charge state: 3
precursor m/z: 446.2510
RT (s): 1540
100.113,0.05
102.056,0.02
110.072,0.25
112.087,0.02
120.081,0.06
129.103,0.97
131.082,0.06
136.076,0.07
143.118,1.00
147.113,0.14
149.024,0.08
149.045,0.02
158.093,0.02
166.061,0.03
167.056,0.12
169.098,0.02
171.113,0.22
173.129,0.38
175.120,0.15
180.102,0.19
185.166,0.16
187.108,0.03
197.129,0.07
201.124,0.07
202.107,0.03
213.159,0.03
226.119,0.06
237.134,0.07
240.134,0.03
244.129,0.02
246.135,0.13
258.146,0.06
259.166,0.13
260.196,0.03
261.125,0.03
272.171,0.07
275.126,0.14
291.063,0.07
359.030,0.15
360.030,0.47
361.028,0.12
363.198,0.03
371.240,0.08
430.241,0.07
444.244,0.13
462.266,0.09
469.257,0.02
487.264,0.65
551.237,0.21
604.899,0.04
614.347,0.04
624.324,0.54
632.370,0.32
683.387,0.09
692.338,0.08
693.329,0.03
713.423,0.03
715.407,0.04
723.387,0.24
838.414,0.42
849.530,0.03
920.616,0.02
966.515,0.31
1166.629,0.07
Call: GISLKDVHGTGPR, 99%
Monoisotopic mass: 1335.7259 Da | Explained intensity: 52% | Bond coverage: 10 of 12 | From protein: Dihydrolipoyllysine-residue acetyltransferase component of pyruvate dehydrogenase complex, mitochondrial (LAT1, P12695) | Location: 188-200 | Precursor neutral mass: 1335.731 Da | Residues whose order the peaks leave open: G1-I2, T10-G11
Fragment assignments: 110.072 imm H, 112.087 imm R-NH3, 143.118 a2, 158.093 y1-NH3, 171.113 b2, 173.129 int. IS-CO, 175.120 y1, 201.124 int. IS, 237.134 int. VH, 240.134 b3-H2O, 244.129 int. KD, 258.146 b3, 272.171 y2, 430.241 y4, 444.244 int. SLKD, 469.257 y5-H2O, 487.264 y5, 614.347 b6, 624.324 y6, 713.423 b7, 723.387 y7, 838.414 y8, 966.515 y9, 1166.629 y11

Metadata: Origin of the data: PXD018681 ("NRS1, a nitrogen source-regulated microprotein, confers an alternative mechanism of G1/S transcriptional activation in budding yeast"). This sample is of Saccharomyces cerevisiae origin. The study characterizes NRS1 (YLR053c), a nitrogen-regulated microprotein that activates G1/S transcription in budding yeast. Anti-MYC immunoprecipitation followed by mass spectrometry compared an endogenously tagged Nrs1-13MYC strain with an untagged control strain to identify Nrs1 interaction partners. Experimental condition: strain: S288C (BY4741); material: cells; extract: anti-MYC immunoprecipitate. The proteins had been digested by trypsin. MS used: Q Exactive HF.